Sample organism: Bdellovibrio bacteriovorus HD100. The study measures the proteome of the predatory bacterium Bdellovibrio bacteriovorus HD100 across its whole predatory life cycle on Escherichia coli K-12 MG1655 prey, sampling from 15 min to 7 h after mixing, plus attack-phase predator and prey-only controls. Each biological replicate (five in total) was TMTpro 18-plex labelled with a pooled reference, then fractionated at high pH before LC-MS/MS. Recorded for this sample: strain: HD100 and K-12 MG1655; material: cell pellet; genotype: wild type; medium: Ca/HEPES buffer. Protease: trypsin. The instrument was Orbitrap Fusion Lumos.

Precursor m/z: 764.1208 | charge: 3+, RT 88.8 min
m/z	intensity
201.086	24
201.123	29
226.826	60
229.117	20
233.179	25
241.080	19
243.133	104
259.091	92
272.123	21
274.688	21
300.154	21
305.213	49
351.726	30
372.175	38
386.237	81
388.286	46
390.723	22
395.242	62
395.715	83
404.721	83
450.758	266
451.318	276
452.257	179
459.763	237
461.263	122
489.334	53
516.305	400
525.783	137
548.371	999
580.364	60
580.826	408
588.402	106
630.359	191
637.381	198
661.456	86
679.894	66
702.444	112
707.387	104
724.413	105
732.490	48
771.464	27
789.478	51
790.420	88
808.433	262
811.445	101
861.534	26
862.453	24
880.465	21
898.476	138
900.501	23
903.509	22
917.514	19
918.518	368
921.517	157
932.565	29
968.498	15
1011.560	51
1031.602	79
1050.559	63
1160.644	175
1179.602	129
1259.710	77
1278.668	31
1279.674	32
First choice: (tmtpro)-LAVNSELEVVAEAIPK(tmtpro) (moderate) / (tmtpro)-LAVNSELEVVAEALPK(tmtpro) (very low)
These differ only by I and L, which have the same mass.
Peak labels for the leading candidate: 548.371 y2, 918.518 b6, 451.318 y1, 1160.644 b8, 702.444 b4, 588.402 b3, 661.456 y3, 1031.602 b7, 1259.710 b9, 489.334 b2, 789.478 b5, 305.213 intact tag, 732.490 y4, 372.175 internal-ELE, 932.565 y6, 771.464 b5-H2O, 861.534 y5, 900.501 b6-H2O, 272.123 internal-AEA, 300.154 internal-VAE, 274.688 y2++
Looks chimeric with: (tmtpro)-SLSDTLEEVLSSSGEK(tmtpro) (3+, m/z 763.75): 580.364 y2, 637.381 y3, 707.387 b4, 724.413 y4, 808.433 b5, 811.445 y5, 898.476 y6, 921.517 b6, 1011.560 y7, 1050.559 b7, 1179.602 b8, 1278.668 b9